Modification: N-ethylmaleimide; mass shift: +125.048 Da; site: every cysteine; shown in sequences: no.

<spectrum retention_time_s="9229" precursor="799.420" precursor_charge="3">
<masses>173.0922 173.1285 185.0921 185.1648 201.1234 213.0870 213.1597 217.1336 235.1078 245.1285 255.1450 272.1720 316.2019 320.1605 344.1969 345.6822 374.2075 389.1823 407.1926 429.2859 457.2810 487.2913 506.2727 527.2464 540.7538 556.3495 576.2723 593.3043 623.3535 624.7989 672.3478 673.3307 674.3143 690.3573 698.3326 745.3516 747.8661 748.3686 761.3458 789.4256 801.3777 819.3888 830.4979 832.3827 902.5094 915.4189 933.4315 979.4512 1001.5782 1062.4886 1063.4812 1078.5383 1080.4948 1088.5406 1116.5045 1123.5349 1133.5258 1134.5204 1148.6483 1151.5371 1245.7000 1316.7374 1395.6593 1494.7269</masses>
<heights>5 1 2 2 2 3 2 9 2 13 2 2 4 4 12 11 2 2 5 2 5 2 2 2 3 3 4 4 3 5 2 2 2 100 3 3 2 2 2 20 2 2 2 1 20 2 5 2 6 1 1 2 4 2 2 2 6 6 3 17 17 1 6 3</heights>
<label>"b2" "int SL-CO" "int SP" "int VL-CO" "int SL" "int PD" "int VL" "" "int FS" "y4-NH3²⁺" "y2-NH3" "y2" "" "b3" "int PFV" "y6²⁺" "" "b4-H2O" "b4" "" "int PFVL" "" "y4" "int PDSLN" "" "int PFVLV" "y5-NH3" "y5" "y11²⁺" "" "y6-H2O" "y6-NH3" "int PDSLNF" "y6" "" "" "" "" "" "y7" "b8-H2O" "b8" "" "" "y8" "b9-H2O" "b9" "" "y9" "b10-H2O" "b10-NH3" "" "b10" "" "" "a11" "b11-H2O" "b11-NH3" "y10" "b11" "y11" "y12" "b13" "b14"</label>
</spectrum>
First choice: TAFSPDSLNFAPFVLVPSSFPR, very high
Formula: C114H166N26O31; Calculated monoisotopic mass: 2395.2212 Da; Bonds covered: 15 of 21; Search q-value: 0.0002; Precursor neutral mass: 2395.238 Da; Order taken from the database: T1-A2, P5-L8, S19-F20, P21-R22

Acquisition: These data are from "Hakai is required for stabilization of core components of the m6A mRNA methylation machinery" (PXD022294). The sample material stems from Drosophila melanogaster. Sample details: strain: S2R+; material: cells; silac mix: Hakai knockdown (heavy) vs lacZ control knockdown (light), forward. Digestion of the proteins employed trypsin. Acquisition: HCD on Q Exactive Plus.